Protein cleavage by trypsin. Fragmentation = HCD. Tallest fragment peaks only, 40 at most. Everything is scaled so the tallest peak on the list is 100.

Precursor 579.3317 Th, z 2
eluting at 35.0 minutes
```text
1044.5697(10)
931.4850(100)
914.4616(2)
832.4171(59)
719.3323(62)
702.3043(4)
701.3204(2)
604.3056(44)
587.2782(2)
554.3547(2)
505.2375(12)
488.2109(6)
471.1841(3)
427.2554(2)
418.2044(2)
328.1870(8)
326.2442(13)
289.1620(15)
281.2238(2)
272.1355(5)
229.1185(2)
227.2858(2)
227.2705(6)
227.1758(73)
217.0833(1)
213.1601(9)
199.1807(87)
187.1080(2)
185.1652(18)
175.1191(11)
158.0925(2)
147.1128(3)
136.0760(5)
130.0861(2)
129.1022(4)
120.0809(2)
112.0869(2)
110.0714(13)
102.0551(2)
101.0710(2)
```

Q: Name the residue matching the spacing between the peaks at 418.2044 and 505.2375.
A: The step is 87.0331; serine (S) has residue mass 87.0320 and matches it.

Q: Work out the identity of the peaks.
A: [(175.1191, "y(1)"), (289.1620, "y(2)"), (418.2044, "y(3)"), (505.2375, "y(4)"), (604.3056, "y(5)"), (719.3323, "y(6)"), (832.4171, "y(7)"), (931.4850, "y(8)"), (1044.5697, "y(9)"), (227.1758, "b(2)"), (326.2442, "b(3)"), (554.3547, "b(5)"), (158.0925, "y(1)-NH3"), (272.1355, "y(2)-NH3"), (488.2109, "y(4)-NH3"), (587.2782, "y(5)-NH3"), (701.3204, "y(6)-H2O"), (702.3043, "y(6)-NH3"), (914.4616, "y(8)-NH3"), (199.1807, "a(2)"), (185.1652, "IV-CO internal"), (187.1080, "VS internal"), (213.1601, "IV internal"), (217.0833, "SE internal"), (229.1185, "ID internal"), (328.1870, "VID internal"), (427.2554, "VIDV internal"), (102.0551, "immonium E"), (112.0869, "immonium R-NH3")]

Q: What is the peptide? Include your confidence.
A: IIVIDVSENR
Confidence: 0.99

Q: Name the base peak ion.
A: m/z 931.4850 is due to y(8), that is, the last 8 residues (VIDVSENR), charge 1+.

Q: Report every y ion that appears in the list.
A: y1, y2, y3, y4, y5, y6, y7, y8 and y9.

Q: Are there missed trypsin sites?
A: No missed sites.